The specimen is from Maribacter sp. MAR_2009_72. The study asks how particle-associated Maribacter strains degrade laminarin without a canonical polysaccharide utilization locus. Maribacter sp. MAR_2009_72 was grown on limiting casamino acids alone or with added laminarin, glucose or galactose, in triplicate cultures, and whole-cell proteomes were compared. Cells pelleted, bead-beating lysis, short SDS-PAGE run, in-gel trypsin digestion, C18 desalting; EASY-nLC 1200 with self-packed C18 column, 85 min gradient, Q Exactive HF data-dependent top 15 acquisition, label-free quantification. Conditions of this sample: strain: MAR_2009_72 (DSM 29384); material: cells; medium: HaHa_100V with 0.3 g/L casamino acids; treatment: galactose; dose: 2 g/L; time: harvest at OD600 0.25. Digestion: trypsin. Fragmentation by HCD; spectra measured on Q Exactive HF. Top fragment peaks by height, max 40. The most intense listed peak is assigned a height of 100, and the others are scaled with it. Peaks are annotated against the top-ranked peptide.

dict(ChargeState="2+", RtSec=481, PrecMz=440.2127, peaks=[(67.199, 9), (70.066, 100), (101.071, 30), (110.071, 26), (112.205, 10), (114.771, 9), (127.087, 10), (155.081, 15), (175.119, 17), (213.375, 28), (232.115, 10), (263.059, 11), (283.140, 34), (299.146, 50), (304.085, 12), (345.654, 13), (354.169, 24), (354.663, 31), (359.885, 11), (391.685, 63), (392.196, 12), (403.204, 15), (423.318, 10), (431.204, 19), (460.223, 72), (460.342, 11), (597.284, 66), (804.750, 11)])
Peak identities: {"175.12": "y1 +R", "403.20": "y3 +NN", "460.22": "y4 +G", "597.28": "y5 +H", "299.15": "y5^2", "391.69": "y7^2 +GQ", "155.08": "b2 +PG", "283.14": "b3 +Q", "354.66": "y6-17^2", "127.09": "a2", "431.20": "prec-18^2", "70.07": "immonium P", "101.07": "immonium Q", "110.07": "immonium H"}
First choice: PGQHGNNR
Probability correct: 0.99
Mods: none; Theoretical neutral mass: 878.4107 Da; Mass error: +0.2 ppm; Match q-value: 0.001; Precursor neutral mass: 878.411 Da; Termini: one end was not made by the enzyme; Residues whose order the peaks leave open: none